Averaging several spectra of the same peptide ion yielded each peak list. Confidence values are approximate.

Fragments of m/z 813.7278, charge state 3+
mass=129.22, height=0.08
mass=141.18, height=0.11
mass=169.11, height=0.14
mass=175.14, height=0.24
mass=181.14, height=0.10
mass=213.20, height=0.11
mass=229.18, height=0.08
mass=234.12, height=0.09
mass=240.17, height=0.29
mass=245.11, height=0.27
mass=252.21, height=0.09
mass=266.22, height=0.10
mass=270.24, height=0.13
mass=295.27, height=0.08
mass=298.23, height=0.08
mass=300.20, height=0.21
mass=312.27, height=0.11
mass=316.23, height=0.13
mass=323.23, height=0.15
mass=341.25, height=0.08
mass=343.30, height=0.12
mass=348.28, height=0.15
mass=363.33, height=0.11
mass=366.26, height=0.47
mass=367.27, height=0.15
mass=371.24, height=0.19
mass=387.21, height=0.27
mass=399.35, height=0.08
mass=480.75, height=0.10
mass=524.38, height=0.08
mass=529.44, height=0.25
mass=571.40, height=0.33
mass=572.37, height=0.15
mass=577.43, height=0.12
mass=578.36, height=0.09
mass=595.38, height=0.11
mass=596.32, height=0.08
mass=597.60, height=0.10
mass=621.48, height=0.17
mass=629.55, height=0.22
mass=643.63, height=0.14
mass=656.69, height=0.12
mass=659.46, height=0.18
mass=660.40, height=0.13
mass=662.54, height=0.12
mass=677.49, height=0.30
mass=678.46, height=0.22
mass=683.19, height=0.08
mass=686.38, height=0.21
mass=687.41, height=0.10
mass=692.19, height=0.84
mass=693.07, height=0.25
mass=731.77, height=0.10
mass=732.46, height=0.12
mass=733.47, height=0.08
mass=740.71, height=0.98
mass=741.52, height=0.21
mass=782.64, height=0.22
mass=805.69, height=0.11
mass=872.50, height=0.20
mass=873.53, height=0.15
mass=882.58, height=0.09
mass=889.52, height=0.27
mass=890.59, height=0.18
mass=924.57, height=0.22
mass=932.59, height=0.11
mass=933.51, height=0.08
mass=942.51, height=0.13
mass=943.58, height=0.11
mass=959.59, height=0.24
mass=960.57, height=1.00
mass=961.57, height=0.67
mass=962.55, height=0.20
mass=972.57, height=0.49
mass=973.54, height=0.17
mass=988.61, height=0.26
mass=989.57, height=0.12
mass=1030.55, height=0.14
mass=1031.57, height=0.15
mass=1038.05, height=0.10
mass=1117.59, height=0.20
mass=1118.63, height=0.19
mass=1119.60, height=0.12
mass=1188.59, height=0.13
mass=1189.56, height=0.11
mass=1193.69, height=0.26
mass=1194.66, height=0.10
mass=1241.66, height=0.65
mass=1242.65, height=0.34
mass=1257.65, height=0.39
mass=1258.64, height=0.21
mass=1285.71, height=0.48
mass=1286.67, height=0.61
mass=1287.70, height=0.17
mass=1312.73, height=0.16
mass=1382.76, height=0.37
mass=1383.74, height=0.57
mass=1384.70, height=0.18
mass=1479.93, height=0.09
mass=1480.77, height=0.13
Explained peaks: 175.14 (y1), 312.27 (y2), 399.35 (y3), 571.40 (y5), 686.38 (y6), 872.50 (y7), 959.59 (y8), 1030.55 (y9), 1117.59 (y10), 1188.59 (y11), 1285.71 (y12), 643.63 (y12^2+), 1382.76 (y13), 1479.93 (y14), 740.71 (y14^2+), 229.18 (b2), 366.26 (b3), 677.49 (b6), 889.52 (b8), 960.57 (b9), 529.44 (b10^2+), 1480.77 (b15), 295.27 (y2-NH3), 348.28 (b3-H2O), 659.46 (b6-H2O), 692.19 (y13^2+ or y20^3+), 932.59 (y18^2+ or a9), 942.51 (y8-NH3 or b9-H2O), 367.27 (b3 iso1), 572.37 (y5 iso1), 687.41 (y6 iso1), 890.59 (b8 iso1), 961.57 (b9 iso1), 1189.56 (y11 iso1)
Matches:
  DIHPLTPDAPPPASASWDTASHR (confidence 99%)
Monoisotopic mass: 2438.1615 Da; Cleavages seen: 17 of 22; Residues the ladder does not order: D1-I2, P4-T6, P7-D8, T19-A20

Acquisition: organism=Zea mays. Fragmentation used: HCD. Expect fragment mass errors of up to 0.5 m/z.